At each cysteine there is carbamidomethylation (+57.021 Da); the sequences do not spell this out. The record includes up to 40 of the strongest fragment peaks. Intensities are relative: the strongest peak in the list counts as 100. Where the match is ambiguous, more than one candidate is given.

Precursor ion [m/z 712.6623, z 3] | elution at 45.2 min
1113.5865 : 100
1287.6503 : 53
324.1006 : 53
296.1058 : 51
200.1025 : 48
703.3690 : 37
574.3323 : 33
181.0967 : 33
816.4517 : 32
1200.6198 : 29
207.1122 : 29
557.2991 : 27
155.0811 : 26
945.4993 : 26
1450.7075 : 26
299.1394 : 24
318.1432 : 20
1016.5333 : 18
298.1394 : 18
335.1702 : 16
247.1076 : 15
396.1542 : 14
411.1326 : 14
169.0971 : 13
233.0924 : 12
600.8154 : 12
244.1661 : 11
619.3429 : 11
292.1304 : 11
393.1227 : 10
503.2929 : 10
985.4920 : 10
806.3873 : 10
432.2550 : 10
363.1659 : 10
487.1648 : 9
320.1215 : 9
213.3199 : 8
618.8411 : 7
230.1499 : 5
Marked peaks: none made
Candidates: no confident match
Observed mass: 2134.965 Da

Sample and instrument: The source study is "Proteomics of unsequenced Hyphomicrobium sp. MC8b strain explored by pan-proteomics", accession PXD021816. The sample originates from Hyphomicrobium sp. MC8b. Conditions of this sample: strain: MC8b; material: cells; medium: mineral minimal medium; time: exponential phase; genome: PRJEB40967. Enzymatic digestion was performed using trypsin. What were the spectra measured on? Q Exactive HF.